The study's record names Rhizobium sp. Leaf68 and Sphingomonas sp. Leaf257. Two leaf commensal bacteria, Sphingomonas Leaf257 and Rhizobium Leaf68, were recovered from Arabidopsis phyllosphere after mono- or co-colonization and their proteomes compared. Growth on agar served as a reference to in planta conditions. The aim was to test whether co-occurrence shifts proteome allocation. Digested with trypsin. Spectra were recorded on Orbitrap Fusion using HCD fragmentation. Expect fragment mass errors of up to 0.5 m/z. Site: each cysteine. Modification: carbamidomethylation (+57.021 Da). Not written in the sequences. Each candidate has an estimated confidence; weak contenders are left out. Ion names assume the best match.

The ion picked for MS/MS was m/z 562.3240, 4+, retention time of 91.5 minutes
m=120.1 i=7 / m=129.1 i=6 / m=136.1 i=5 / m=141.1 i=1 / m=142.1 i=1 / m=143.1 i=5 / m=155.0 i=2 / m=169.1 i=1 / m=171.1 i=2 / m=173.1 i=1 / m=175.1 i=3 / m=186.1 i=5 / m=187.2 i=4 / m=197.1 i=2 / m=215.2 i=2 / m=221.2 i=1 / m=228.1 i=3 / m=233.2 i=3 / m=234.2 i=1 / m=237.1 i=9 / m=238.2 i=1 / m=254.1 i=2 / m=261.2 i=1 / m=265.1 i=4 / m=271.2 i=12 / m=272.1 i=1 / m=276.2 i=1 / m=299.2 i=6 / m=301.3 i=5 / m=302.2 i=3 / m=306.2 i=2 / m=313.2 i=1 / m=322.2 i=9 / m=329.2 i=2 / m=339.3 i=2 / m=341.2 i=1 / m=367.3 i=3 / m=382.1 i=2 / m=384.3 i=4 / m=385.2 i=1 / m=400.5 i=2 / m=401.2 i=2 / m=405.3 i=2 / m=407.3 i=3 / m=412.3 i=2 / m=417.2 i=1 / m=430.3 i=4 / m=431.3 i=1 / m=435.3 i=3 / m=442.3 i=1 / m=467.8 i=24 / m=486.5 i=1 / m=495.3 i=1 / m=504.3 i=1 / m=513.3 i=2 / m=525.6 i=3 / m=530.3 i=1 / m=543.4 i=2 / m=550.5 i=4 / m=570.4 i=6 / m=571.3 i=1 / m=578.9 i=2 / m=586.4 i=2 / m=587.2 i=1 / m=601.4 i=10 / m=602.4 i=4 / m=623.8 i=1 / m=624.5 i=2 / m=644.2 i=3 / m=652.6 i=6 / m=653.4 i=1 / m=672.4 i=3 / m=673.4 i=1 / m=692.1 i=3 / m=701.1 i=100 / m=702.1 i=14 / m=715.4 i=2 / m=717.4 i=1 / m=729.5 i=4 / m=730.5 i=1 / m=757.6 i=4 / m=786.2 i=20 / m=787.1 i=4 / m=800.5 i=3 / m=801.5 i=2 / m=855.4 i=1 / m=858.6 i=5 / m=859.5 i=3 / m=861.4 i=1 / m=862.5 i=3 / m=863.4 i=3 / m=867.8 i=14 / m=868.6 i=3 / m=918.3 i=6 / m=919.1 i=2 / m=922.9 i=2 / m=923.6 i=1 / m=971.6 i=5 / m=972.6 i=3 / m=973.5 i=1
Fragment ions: 120.1 -> imm F; 129.1 -> b2; 136.1 -> imm Y; 175.1 -> y1; 186.1 -> b3; 271.2 -> a4; 299.2 -> b4; 405.3 -> y3; 412.3 -> b5; 467.8 -> y12+++; 601.4 -> y5; 602.4 -> y5 isotope; 652.6 -> y11++; 701.1 -> y12++; 715.4 -> b8-H2O; 729.5 -> y6; 730.5 -> y6 isotope; 757.6 -> y13++; 786.2 -> y14++; 858.6 -> y7; 859.5 -> y7 isotope; 867.8 -> y15++; 971.6 -> y8; 972.6 -> y8 isotope
Suggested sequence: AGGLLTYGIPGFKLEKPVVMR, probability 99%
Molecular formula: C105H172N26O26S; Calculated monoisotopic mass: 2245.2657 Da; Mass error: +0.5 ppm; Intensity explained: 57%; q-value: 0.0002